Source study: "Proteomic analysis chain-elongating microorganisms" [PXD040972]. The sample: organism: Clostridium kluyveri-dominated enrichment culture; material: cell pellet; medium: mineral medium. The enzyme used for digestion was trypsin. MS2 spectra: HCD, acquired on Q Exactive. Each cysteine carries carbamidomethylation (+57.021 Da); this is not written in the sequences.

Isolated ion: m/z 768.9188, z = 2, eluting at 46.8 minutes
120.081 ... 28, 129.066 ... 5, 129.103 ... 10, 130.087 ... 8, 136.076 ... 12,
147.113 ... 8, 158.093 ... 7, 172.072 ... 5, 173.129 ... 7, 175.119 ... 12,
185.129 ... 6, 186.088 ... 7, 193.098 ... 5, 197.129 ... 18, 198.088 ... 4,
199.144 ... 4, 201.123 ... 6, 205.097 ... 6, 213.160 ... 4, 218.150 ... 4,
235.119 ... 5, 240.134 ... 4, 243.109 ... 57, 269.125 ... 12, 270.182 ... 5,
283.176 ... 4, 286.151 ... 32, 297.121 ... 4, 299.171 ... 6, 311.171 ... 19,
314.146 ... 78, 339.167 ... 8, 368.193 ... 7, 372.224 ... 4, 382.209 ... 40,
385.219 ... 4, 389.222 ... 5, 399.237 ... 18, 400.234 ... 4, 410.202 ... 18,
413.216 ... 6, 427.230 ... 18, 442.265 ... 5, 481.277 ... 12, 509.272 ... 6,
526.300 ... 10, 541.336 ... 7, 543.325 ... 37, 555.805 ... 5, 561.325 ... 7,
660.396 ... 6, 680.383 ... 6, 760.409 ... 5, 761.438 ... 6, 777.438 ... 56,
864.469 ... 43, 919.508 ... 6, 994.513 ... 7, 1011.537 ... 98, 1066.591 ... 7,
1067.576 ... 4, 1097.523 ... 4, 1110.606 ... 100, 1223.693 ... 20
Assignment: AGNAIVFSPHPTAVR
Estimated probability: 99%
Alternatives: none close
Mods: none; Calculated monoisotopic mass: 1535.8209 Da; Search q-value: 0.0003; Observed mass: 1535.823 Da
Ions assigned: 175.119 is y1, 543.325 is y5, 680.383 is y6, 777.438 is y7, 389.222 is y7^2, 864.469 is y8, 1011.537 is y9, 1110.606 is y10, 555.805 is y10^2, 1223.693 is y11, 129.066 is b2, 243.109 is b3, 314.146 is b4, 427.230 is b5, 526.300 is b6, 994.513 is b10, 158.093 is y1-NH3, 297.121 is b4-NH3, 410.202 is b5-NH3, 509.272 is b6-NH3, 286.151 is a4, 399.237 is a5, 172.072 is int(GN), 185.129 is int(AI), 186.088 is int(NA), 213.160 is int(IV), 235.119 is int(PH), 299.171 is int(NAI), 120.081 is immonium F